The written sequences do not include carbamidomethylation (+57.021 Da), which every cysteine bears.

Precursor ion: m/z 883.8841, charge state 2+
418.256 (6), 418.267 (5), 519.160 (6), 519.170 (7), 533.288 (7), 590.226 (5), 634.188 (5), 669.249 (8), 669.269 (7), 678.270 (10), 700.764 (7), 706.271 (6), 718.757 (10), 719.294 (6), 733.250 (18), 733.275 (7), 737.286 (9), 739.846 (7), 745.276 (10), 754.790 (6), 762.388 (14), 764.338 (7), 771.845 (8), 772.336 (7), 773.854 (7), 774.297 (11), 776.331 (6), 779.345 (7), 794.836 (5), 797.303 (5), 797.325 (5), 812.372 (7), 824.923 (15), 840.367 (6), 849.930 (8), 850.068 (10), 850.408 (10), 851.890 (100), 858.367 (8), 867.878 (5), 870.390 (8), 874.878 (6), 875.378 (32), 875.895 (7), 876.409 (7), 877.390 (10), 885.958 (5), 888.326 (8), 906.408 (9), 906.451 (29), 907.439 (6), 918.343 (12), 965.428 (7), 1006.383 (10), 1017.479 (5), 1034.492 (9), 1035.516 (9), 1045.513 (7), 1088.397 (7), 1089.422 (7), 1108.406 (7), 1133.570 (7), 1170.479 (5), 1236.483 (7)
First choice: SHM(+15.99)M(+15.99)DVQGSTQDSAIK, 99%
Modifications: oxidation on M3 and oxidation on M4; Chemical formula: C69H115N21O29S2; Calculated monoisotopic mass: 1765.7611 Da; Precursor error: -4.2 ppm; Protein match: Protein disulfide-isomerase A4 (PDIA4, P13667); Position in protein: 371-386; Residues the ladder does not order: T10-Q11, S13-K16
Peak annotations: {"418.267": "y4", "519.170": "b4", "533.288": "y5", "634.188": "b5", "733.275": "b6", "745.276": "b14-H2O²⁺", "762.388": "y7", "771.845": "y14²⁺", "797.325": "b7-CH4SO", "840.367": "y15²⁺", "851.890": "parent-CH4SO²⁺", "874.878": "parent-H2O²⁺", "875.378": "parent-NH3²⁺", "906.451": "y9", "918.343": "b8", "1017.479": "y10-NH3", "1034.492": "y10", "1088.397": "b10-H2O", "1133.570": "y11", "1170.479": "b11-CH4SO"}

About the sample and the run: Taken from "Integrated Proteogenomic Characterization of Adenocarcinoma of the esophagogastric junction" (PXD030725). The sample under study is from Homo sapiens. Sample conditions: material: esophagogastric junction tissue. Proteolytic enzyme: trypsin. Acquired on autoflex.